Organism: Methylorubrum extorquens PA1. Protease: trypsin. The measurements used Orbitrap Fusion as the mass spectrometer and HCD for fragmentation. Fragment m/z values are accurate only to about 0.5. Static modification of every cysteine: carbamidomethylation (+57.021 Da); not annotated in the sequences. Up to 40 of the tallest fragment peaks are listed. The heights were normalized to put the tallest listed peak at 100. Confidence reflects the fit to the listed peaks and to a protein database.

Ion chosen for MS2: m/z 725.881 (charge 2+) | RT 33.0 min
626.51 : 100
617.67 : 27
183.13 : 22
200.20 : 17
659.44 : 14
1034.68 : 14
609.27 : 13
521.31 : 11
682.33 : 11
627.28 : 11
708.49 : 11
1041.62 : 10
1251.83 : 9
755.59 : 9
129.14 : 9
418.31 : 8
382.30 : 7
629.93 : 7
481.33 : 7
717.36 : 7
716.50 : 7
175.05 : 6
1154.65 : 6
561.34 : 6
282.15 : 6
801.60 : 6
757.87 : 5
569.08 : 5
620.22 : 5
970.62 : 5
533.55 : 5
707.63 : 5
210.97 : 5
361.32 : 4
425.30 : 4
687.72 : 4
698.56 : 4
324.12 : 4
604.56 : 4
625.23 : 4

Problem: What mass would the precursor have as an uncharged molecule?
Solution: Result 1449.747 Da; calc: (m/z − 1.00728) × 2.

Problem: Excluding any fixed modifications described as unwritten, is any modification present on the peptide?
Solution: Nope.

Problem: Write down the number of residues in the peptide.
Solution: It has 13 residues.

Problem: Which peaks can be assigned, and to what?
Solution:
175.05  y1
361.32  y2
561.34  y4
698.56  y5
755.59  y6
970.62  y8
1041.62  y9
521.31  y9(2+)
1154.65  y10
1251.83  y11
626.51  y11(2+)
200.20  b2
481.33  b5
617.67  y11-18(2+)
183.13  b2-17
382.30  a4

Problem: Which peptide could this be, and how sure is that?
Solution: AQPIATNGHTVWR
How sure: 99%

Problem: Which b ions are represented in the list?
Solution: b2 and b5.